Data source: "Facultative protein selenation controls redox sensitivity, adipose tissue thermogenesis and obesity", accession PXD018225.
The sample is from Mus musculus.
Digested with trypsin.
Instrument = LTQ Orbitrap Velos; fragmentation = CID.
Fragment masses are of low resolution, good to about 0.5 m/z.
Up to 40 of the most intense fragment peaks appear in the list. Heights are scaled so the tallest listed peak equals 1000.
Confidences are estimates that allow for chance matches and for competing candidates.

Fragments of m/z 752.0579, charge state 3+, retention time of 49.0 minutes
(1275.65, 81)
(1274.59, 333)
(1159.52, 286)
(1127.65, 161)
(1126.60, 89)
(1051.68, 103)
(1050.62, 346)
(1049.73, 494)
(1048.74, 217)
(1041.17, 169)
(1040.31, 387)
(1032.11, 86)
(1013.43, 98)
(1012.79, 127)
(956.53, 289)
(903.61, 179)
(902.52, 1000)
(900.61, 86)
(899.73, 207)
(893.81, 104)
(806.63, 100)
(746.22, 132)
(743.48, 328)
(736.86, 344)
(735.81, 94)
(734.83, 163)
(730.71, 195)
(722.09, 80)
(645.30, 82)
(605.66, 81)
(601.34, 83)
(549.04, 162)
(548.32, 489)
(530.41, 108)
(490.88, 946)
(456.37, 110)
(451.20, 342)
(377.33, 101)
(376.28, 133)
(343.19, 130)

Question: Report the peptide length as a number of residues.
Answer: It contains 15 residues.

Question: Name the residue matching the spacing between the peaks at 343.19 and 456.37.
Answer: Between the peaks lies a gap of 113.18, matching leucine or isoleucine (L/I), for which the residue mass is 113.08.

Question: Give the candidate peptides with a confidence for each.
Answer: [TMT6plex]-LLWNSNSDDGK[TMT6plex]DFER
Posterior probability: 99%

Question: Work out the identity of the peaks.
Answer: y3 at 451.20, y6++ at 490.88, y7++ at 548.32, y8++ at 605.66, y13++ at 899.73, y14++ at 956.53, b1 at 343.19, b2 at 456.37, b8 at 1159.52, b9 at 1274.59, b12++ at 902.52, b14++ at 1040.31, precursor-H2O+++ at 746.22, b9 13C at 1275.65